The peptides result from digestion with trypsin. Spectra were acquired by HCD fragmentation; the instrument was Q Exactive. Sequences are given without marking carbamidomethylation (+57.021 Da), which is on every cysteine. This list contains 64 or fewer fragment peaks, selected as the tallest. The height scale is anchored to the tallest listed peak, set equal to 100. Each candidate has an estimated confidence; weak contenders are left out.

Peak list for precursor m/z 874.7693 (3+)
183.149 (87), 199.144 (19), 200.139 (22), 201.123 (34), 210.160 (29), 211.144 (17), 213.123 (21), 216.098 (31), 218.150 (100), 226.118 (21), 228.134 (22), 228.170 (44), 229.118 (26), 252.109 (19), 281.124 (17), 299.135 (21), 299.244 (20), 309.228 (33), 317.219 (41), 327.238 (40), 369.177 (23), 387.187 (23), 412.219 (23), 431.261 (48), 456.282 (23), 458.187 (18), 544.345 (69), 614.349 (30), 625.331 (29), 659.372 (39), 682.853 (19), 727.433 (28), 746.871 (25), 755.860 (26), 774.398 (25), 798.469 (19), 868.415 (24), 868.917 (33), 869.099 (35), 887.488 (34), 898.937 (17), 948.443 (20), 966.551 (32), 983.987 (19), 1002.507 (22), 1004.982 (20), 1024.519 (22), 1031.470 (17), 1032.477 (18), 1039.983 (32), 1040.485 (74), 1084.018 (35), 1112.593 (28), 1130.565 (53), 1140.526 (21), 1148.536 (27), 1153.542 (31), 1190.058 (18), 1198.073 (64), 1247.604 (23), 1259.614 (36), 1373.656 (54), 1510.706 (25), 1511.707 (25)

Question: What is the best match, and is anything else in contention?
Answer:
1. KVVESAIANAEHNEGADIDDLNVAK	0.99

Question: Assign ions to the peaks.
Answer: 218.150 = y2+ | 1040.485 = b20++ isotope | 544.345 = y5+ | 1198.073 = y23++ | 1373.656 = y13+ | 1130.565 = y11+ | 431.261 = y4+ | 228.170 = b2+ | 317.219 = y3+ | 327.238 = b3+ | 659.372 = y6+ | 1259.614 = y12+ | 869.099 = prec-NH3+++ | 1084.018 = y21++ | 887.488 = y8+ | 201.123 = y2-NH3+ | 309.228 = b3-H2O+ | 868.917 = b17++ isotope | 1039.983 = b20++ | 1153.542 = b22++ | 614.349 = b6+ | 210.160 = b2-H2O+ | 625.331 = b12++ | 1112.593 = b11+ | 727.433 = b7+ | 1148.536 = y22++ | 229.118 = internal VE | 755.860 = y14++ | 1511.707 = y14+ isotope | 774.398 = y7+ | 1510.706 = y14+ | 746.871 = b14++ | 868.415 = b17++ | 387.187 = internal VESA | 456.282 = b4+ | 1247.604 = y24++ | 200.139 = y2-H2O+ | 228.134 = internal LN | 1002.507 = y9+ | 1004.982 = y19++ | 948.443 = y18++ | 299.244 = a3+ | 199.144 = internal VV | 798.469 = b8+ | 252.109 = internal HN | 458.187 = internal DDLN | 211.144 = b2-NH3+ | 1031.470 = b20-NH3++